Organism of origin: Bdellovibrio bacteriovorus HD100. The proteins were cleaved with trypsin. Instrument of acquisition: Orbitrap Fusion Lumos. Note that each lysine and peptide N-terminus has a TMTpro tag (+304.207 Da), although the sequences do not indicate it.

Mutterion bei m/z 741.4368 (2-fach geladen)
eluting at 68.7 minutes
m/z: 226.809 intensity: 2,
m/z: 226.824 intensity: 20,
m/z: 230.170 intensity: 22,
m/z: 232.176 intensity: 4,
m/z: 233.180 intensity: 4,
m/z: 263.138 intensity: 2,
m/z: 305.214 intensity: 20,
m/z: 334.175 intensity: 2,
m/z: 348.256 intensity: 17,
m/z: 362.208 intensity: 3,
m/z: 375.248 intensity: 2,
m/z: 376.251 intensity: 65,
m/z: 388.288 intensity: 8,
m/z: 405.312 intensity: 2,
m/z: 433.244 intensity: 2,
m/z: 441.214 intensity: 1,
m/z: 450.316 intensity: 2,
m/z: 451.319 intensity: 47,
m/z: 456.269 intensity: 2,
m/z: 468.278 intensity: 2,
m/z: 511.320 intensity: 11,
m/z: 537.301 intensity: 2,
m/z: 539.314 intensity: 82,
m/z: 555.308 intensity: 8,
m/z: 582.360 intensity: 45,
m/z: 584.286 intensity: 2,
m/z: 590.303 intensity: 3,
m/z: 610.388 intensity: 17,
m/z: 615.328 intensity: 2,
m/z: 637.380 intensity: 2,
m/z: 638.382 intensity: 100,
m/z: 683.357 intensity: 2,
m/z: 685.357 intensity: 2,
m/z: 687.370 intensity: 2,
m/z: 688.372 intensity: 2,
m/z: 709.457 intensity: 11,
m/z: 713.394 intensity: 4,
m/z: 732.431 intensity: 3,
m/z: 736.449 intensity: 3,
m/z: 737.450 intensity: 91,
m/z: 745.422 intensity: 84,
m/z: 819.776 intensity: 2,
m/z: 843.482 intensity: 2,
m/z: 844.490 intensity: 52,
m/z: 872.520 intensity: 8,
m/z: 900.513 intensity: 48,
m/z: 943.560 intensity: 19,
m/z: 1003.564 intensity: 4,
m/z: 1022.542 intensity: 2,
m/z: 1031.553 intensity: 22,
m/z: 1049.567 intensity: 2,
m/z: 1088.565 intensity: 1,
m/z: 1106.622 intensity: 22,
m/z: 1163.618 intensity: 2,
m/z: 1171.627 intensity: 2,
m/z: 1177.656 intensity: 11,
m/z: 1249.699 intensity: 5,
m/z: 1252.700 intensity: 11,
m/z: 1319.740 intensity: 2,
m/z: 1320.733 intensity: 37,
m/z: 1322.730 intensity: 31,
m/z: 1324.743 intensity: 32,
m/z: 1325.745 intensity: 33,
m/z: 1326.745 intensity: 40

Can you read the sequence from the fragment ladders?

Precursor m/z 741.4368 at 2+ works out to 1480.859 Da neutral mass.

y series, C-terminal residue first, counted from water plus a proton (19.018):
y1 451.319: +432.301 = K(+304.21)
y2 582.360: +131.041 = M
y3 745.422: +163.062 = Y
y4 844.490: +99.068 = V
y5 943.560: +99.070 = V
y6 1106.622: +163.062 = Y
Going from the last y ion to the whole peptide (MH+): 375.24 = A with the terminal +304.21

b ladder (N-terminus first), start = proton (1.007):
b1 376.251: +375.244 = A with the terminal +304.21
b2 539.314: +163.063 = Y
b3 638.382: +99.068 = V
b4 737.450: +99.068 = V
b5 900.513: +163.063 = Y
b6 1031.553: +131.040 = M
From the end of the b ladder to the whole peptide (MH+, less water): 432.30 = K(+304.21)

The peptide assignment is AYVVYMK, for which the calculated mass is 1480.861 Da.

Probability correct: 0.99
Fragment matches: YV internal at 263.14 | cleaved tag at 305.21 | a1 at 348.26 | YVV internal at 362.21 | b1 at 376.25 | y1 at 451.32 | a2 at 511.32 | b2 at 539.31 | y2 at 582.36 | a3 at 610.39 | b3 at 638.38 | a4 at 709.46 | precursor-18(2+) at 732.43 | b4 at 737.45 | y3 at 745.42 | y4 at 844.49 | a5 at 872.52 | b5 at 900.51 | y5 at 943.56 | a6 at 1003.56 | b6 at 1031.55 | y6 at 1106.62